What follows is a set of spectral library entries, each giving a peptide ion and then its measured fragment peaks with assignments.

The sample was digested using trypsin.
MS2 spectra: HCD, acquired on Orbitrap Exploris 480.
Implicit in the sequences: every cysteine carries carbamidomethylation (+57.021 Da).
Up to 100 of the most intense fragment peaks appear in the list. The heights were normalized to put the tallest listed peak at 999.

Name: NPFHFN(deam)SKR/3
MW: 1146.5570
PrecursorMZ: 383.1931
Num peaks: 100
110.071 415 H immonium
112.087 41 R-NH3 immonium
115.050 52
120.081 545 F immonium
129.102 222
136.076 216
138.066 38
141.102 53
143.118 95
143.598 37 y2-NH3^2
166.062 61
168.066 40
175.119 288 y1
184.108 59 a2
186.124 49
186.621 55 y3-H2O^2
195.076 47 b2-NH3
195.626 998 y3^2
213.626 241
217.133 122
227.118 86
245.129 58
245.625 432
253.140 88 y4^2
255.112 264
257.139 69
258.155 44
268.109 48
274.137 59
278.680 44
283.108 72
284.174 41
285.135 254
296.682 36
297.185 38
303.213 80 y2
314.201 57
314.702 59
322.154 35 b5^2
322.644 238
325.118 123
326.675 194 y5^2
329.194 148
335.175 45
339.175 93
345.178 517 y8^3
348.506 80
351.836 168
357.838 999
357.895 43
362.640 95
365.840 75
371.515 50
371.841 451
377.520 62 precursor-NH3^3
385.235 35
386.198 63 y6-H2O^2
390.245 497 y3
393.191 163
395.203 912 y6^2
400.157 38
420.168 95
426.245 496
451.228 39
455.302 43
459.268 44
459.735 67 y7-H2O^2
468.738 296 y7^2
470.232 154
473.731 183
484.298 42
488.247 37 y4-NH3
490.244 327
492.242 132
497.290 47
505.271 362 y4
508.729 102
510.326 50
517.265 270 y8^2
532.287 37
540.337 46
547.248 35
566.342 127
567.340 133
583.368 36
584.352 135
585.257 77
611.362 37
612.366 76
627.388 128
628.397 160
634.335 39 y5-H2O
644.281 37 internal PFHFN(deam)
652.341 327 y5
655.387 163
656.386 208
682.261 159
686.398 101
732.327 47
789.403 90 y6
Chance of being right: 99%

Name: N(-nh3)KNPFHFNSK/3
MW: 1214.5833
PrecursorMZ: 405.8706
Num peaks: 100
102.055 31
110.071 404 H immonium
120.081 310 F immonium
129.102 635 y1-H2O
130.086 127 y1-NH3
136.076 999
147.113 164 y1
175.119 26
178.086 26
181.096 40
191.081 26
198.124 67 a2
204.134 71
208.108 89 b2-H2O
209.092 167 b2-NH3
216.134 46 y2-H2O
217.134 62
223.107 162
225.135 40
226.118 144 b2
234.145 91 y2
243.144 44 internal KN
251.102 87
253.129 52
254.115 25
262.119 29 internal FN
285.135 45 internal FH
295.139 30
316.661 90 y5^2
317.218 64
317.659 25
322.148 50 b3-H2O
323.133 61 b3-NH3
323.698 47
330.173 30 y3-H2O
331.159 24 y3-NH3
340.159 72 b3
347.177 34
348.188 72 y3
359.170 29 internal NPF
361.174 40 b6^2
367.854 30
373.528 24 y9^3
376.859 55
382.187 33 internal PFH
390.196 38 y6^2
392.193 23
394.188 72
394.521 72
396.225 44
396.717 111
399.863 143 precursor-H2O^3
400.194 211 precursor-NH3^3
420.188 33 b4-NH3
429.718 23 y7-H2O^2
430.216 46
432.213 23
434.707 23 b7^2
437.209 40
438.721 243 y7^2
443.259 34
445.311 45
448.714 24
470.211 24
477.733 22
478.229 45 y4-NH3
478.718 36
483.218 40 b8-NH3^2
487.231 65 y8-NH3^2
491.730 33 b8^2
492.232 41 b8^2 M+1
495.256 201 y4
495.744 71 y8^2
496.249 90
500.736 32
526.739 22
535.246 24 b9^2
535.744 32 b9^2 M+1
544.257 34
548.284 37
556.275 34
559.356 166
559.789 48 y9^2
560.374 57
564.785 39
567.257 46 b5-NH3
584.282 55 b5
606.324 33
614.307 27 y5-H2O
615.295 33
628.379 23
629.374 38
632.314 189 y5
643.296 40 internal PFHFN
646.388 411
663.348 36
721.343 27 b6
730.328 24 internal PFHFNS
779.386 50 y6
876.435 87 y7
Chance of being right: 85%
Competing matches: NKN(-nh3)PFHFNSK, 5%

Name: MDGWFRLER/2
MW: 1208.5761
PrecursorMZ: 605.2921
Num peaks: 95
101.071 23
102.055 29 E immonium
104.053 106 M immonium
110.071 20
112.087 30 R-NH3 immonium
115.086 10
116.071 11
120.081 54 F immonium
129.102 172
132.102 13
136.076 30
147.113 12
158.092 16 y1-NH3
159.091 38 W immonium
171.149 22
173.128 20
174.058 10
175.119 247 y1
183.149 23
185.164 131
198.122 10
201.069 13
201.123 18
211.143 22
213.159 56
215.102 37
216.111 17
216.134 28
219.079 28 a2
219.131 14
225.086 36
226.118 19
243.097 49
244.130 17
244.165 34
247.074 48 b2
304.096 30 b3
304.160 13 y2
310.211 12
388.147 19
406.158 19
417.246 32 y3
443.258 11
444.164 13
462.178 25 a4
473.747 17 y7-NH3^2
482.260 999 y7^2
490.178 10 b4
499.265 12
531.258 16 y8-NH3^2
539.773 30 y8^2
549.315 11
556.319 32 y4-NH3
557.314 12
558.289 23
565.781 54
584.278 13
584.791 11
587.782 12
588.273 12
596.287 48 precursor-H2O^2
596.787 75
651.342 13
657.355 37
658.370 12
660.381 13
702.404 18 y5-H2O
703.388 112 y5-NH3
705.379 13
735.090 17
735.432 19
761.404 14
768.455 12
789.401 34
793.338 19 b6
804.421 45
806.398 11
807.410 19
822.974 19
823.473 23
872.456 10
889.468 26 y6-NH3
903.494 12
904.450 10
906.425 12 b7
935.499 15
945.041 14
945.525 14
946.487 81 y7-NH3
967.483 30
1007.470 35 a8
1018.521 12
1035.470 117 b8
1053.479 34
1061.516 90 y8-NH3
Chance of being right: 99%

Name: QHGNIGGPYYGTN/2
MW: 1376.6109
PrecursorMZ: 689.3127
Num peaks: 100
101.071 165 a1
102.055 275
110.071 226 H immonium
115.087 93
120.081 235
129.102 703
131.081 72 internal GT-CO
133.061 999 y1
136.076 821 Y immonium
143.081 63
147.113 139
159.076 130 internal GT
175.119 104
199.071 80
200.139 112
204.134 75
216.098 199 y2-H2O
217.081 196 y2-NH3
217.133 99
221.090 78 internal YG
226.117 68
230.129 100
231.113 124
233.128 84
234.107 403 y2
240.134 77
245.076 105
248.140 341
249.097 106 b2-NH3
258.117 77
266.124 100 b2
273.119 415 y3-H2O
276.132 149
288.203 120
291.129 192 y3
322.140 96 internal YGT
359.167 82
381.189 99 b8^2
420.162 133 b4-NH3
436.181 224 y4-H2O
448.721 206
454.195 228 y4
462.717 66 b9^2
505.252 79
530.258 65
533.245 165 b5-NH3
538.226 71
550.272 139 b5
552.308 464
561.313 147
564.250 76 b11-NH3^2
570.635 63
587.817 107
590.269 107 b6-NH3
606.341 67
607.298 130 b6
616.825 79
625.341 69
625.844 174
646.306 100 b7-H2O
647.286 172 b7-NH3
664.315 319 b7
667.873 67
671.330 98
671.788 77
672.368 145
680.381 226
680.871 570
681.362 602
682.998 82
683.335 105
683.657 66
692.321 72
696.293 77 y6-H2O
714.307 88 y6
782.379 73
807.330 104
810.331 77 y8-H2O
828.364 65 y8
859.490 267
879.410 177
896.428 81
906.421 229 b9-H2O
907.407 381 b9-NH3
908.393 175
924.430 601 b9
933.456 64
1022.427 129
1042.488 86
1059.512 90
1061.528 83
1069.484 129 b10-H2O
1070.479 169 b10-NH3
1087.500 358 b10
1103.611 800
1104.592 130
1126.512 68 b11-H2O
1127.495 116 b11-NH3
1135.633 91
1144.519 177 b11
Chance of being right: 99%

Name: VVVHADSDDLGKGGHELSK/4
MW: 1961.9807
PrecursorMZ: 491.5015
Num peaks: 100
101.071 50
102.055 90 E immonium
110.071 424 H immonium
116.070 68
119.082 50
120.081 87
129.102 419 y1-H2O
130.086 72 y1-NH3
133.043 123
136.076 92
144.065 50
147.113 115 y1
155.118 44
166.061 94
171.149 522 a2
175.119 88
183.112 50
186.123 82
199.144 218 b2
200.140 46
201.124 40
209.105 38
209.140 41
220.108 55
227.102 47
229.098 57
230.113 127
234.144 131 y2
237.134 187
246.127 386
274.121 63
308.169 38 internal VHA
336.204 66 internal VVH
337.151 47
342.530 57 y10^3
347.229 53 y3
364.192 46 y7^2
380.871 48 y11^3
417.201 56 y16^4
417.453 54 y16^4 M+1
427.247 44
428.238 66 y8^2
434.894 101
436.216 46
441.966 78 y17^4
442.216 77 y17^4 M+1
456.748 220 y9^2
461.239 64
467.244 133
469.739 94
473.248 77
474.743 38
474.992 39
476.271 42 y4
476.891 53
477.240 68
479.248 152
479.495 77
483.751 282
485.893 136
486.223 260
493.592 146
499.595 745
513.291 190 y10^2
514.281 64
527.254 99
532.619 78
549.929 62
555.932 513 y16^3
569.629 80
570.804 81 y11^2
583.302 160
588.955 281 y17^3
592.275 74
600.788 999
615.321 133
616.309 72
621.978 251 y18^3
625.251 47
628.320 38 y12^2
641.213 82
642.831 42
651.836 127
657.330 267
660.283 38
669.323 43
671.833 74 y13^2
691.352 44
700.362 252
727.374 229 y7
729.348 125 y14^2
740.275 83
745.397 50
748.889 293
752.376 58
764.865 294 y15^2
833.396 114 y16^2
839.350 52
912.491 78 y9
938.420 110 b9
Chance of being right: 99%